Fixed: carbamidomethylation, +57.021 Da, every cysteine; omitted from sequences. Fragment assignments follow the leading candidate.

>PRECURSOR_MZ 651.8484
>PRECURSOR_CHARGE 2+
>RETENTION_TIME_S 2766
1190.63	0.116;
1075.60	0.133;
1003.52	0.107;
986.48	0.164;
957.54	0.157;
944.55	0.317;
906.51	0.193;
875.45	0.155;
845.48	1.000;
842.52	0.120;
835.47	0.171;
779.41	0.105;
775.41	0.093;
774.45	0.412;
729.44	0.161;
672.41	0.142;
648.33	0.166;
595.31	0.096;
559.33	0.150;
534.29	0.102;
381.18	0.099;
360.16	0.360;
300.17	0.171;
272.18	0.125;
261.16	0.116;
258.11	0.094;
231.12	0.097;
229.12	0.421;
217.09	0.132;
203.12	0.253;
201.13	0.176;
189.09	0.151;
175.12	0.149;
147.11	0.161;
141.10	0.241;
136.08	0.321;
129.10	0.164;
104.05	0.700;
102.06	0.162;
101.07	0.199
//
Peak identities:
101.07 → immonium Q
129.10 → y(1)-H2O
147.11 → y(1)
272.18 → a(2)
300.17 → b(2)
648.33 → y(6)
875.45 → y(8)
986.48 → y(9)-NH3
1003.52 → y(9)
Proposed peptides:
* IWQNLGLDDTK	80%
Observed mass: 1301.682 Da

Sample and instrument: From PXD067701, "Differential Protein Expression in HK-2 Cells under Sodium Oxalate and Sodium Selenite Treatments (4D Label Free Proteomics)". The sample was prepared from Homo sapiens. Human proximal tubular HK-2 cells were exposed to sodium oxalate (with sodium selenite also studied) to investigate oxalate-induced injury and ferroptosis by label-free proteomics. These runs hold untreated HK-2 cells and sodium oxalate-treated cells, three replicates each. The sample: strain: HK-2; material: cells. The sample was digested using trypsin. Spectra were acquired by HCD fragmentation; the instrument was Q Exactive.